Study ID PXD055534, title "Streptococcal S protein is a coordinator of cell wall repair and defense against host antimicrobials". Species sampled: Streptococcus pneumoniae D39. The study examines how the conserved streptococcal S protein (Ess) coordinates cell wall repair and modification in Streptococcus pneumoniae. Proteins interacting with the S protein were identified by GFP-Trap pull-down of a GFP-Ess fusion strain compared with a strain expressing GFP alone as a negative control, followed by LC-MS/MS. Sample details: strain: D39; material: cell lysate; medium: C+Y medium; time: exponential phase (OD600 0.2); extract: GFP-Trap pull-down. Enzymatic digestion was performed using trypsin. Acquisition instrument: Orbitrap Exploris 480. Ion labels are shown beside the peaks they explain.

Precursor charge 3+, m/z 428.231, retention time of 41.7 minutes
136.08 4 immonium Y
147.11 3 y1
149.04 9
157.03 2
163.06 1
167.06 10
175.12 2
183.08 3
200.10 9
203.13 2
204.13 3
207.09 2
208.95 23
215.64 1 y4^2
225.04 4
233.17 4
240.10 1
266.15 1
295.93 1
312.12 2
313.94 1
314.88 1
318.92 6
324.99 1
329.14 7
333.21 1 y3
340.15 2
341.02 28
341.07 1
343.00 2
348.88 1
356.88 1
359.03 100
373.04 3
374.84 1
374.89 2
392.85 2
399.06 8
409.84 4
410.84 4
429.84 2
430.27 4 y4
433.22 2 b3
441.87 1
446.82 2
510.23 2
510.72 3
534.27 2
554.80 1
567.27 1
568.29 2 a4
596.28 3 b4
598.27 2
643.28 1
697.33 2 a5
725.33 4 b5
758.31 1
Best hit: REFYEKPSVK
Estimated probability: 0.90
Chemical formula: C59H91N15O17
Share of listed intensity explained: 9%
Backbone bonds with an ion: 6 of 9
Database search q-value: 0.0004
Measured neutral mass: 1281.671 Da